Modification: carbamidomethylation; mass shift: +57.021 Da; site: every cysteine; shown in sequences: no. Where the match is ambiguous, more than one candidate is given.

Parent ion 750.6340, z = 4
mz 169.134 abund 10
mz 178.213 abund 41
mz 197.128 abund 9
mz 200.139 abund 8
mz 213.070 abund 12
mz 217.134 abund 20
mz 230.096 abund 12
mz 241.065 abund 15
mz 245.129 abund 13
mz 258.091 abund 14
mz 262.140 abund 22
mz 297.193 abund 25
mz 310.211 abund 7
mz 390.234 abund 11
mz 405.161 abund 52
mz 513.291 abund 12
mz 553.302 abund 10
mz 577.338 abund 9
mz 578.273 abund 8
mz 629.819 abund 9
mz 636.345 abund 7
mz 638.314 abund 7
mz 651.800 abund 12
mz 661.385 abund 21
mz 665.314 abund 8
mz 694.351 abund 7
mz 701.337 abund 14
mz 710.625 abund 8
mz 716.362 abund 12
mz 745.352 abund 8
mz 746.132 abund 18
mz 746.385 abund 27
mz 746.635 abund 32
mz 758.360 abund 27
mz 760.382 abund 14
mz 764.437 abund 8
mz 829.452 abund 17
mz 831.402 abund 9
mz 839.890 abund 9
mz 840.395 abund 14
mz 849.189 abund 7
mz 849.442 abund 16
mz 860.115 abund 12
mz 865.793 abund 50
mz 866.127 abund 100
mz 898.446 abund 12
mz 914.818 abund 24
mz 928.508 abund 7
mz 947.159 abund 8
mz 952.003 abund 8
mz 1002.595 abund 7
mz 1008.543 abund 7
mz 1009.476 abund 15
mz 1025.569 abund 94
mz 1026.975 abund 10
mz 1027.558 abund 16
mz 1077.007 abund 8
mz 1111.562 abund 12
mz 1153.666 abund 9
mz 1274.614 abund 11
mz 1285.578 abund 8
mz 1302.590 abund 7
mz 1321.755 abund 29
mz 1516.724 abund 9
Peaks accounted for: 262.140 y2 +DK, 390.234 y3 +K, 553.302 y4 +Y, 716.362 y5 +Y, 829.452 y6 +L, 928.508 y7 +V, 1025.569 y8 +P, 513.291 y8++, 1153.666 y9 +K, 577.338 y9++, 1321.755 y11 +PA, 661.385 y11++, 865.793 y22+++, 914.818 y23+++ +F, 947.159 y24+++ +P, 710.625 y24++++, 258.091 b2 +CP, 405.161 b3 +F, 578.273 b10++, 1302.590 b11 +F, 651.800 b11++, 701.337 b12++ +V, 758.360 b13++ +N, 839.890 b14++ +Y, 1008.543 y8-NH3, 1285.578 b11-NH3, 230.096 a2, 746.132 precursor-H2O++++, 746.385 precursor-NH3++++, 169.134 int PV-CO, 197.128 int PV, 200.139 int AK, 217.134 int PF-CO, 245.129 int PF, 297.193 int PAK, 310.211 int PVL, 636.345 int PVLYY, 694.351 int PLRPDN(deam), 764.437 int PVLYYK, 746.635 precursor-NH3++++ M+1, 840.395 b14++ M+1, 866.127 y22+++ M+1
Best match: CPFPLRPDN(deam)GFVNYPAKPVLYYKDK (fairly high, 90%)
Modifications: deamidation on N9 | Precursor mass error: +0.6 ppm | Explained intensity: 76% | Bond coverage: 16 of 24 | Precursor neutral mass: 2998.507 Da | Stretches of unproven order: P4-G10, P15-A16, D24-K25

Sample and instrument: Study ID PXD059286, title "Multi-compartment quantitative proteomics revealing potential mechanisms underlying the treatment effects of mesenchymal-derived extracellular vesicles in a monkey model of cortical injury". Sampled organism(s): Macaca mulatta. Sample details: material: depleted plasma; health: cortical injury of primary motor cortex; time: 14 days after injury (before second infusion). Digestion: trypsin. Spectra were acquired by HCD fragmentation; the instrument was Orbitrap Fusion Lumos.